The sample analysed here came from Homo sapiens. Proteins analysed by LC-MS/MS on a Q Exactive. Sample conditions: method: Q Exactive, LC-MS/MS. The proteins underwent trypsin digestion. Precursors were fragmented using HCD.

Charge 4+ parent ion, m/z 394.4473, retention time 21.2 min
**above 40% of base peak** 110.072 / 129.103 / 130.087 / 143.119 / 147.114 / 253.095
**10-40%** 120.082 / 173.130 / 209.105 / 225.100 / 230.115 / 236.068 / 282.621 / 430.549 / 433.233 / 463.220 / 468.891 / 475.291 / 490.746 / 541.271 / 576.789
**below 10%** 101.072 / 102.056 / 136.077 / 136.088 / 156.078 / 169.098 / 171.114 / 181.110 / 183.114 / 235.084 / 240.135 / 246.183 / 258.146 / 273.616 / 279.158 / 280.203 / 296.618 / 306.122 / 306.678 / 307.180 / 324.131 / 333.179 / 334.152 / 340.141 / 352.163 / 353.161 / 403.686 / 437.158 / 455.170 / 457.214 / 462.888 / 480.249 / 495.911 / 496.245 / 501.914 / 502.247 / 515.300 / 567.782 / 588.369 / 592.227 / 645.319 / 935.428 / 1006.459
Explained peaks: y_1 +K (147.11), y_3 +GE (333.18), y_4 +F (480.25), y_7^2 +RTQ (433.23), y_8^2 +N(deam) (490.75), y_9^2 +T (541.27), y_10^2 +A (576.79), y_11^2 +H (645.32), y_11^3 (430.55), y_12^3 +D (468.89), y_13^3 +V (501.91), b_2 +AV (171.11), y_1-H2O (129.10), y_1-NH3 (130.09), y_4-NH3 (463.22), y_10-H2O^2 (567.78), a_2 (143.12), a_3 (258.15), HA-CO internal (181.11), HA internal (209.11), DH-CO internal (225.10), TQ internal (230.12), DH internal (253.10), DHA internal (324.13), VDH internal (352.16), Imm-Q (101.07), Imm-E (102.06), Imm-H (110.07), Imm-F (120.08), y_13^3 iso1 (502.25)
Candidate sequences: {"AVDHATN(deam)RTQFGEK": "fairly confident", "AVDHATNRTQ(deam)FGEK": "doubtful"}
PTMs: deamidation on N7
Elemental formula: C66H103N21O24
Precursor mass error: +7.4 ppm
Explained intensity: 74%
Cleavages seen: 10 of 13
Protein: Very long-chain specific acyl-CoA dehydrogenase, mitochondrial (ACADVL, P49748)
Location: 359-372
Organism: Homo sapiens
Neutral mass: 1573.760 Da
Order not fixed by the main ion series: R8-Q10, G12-E13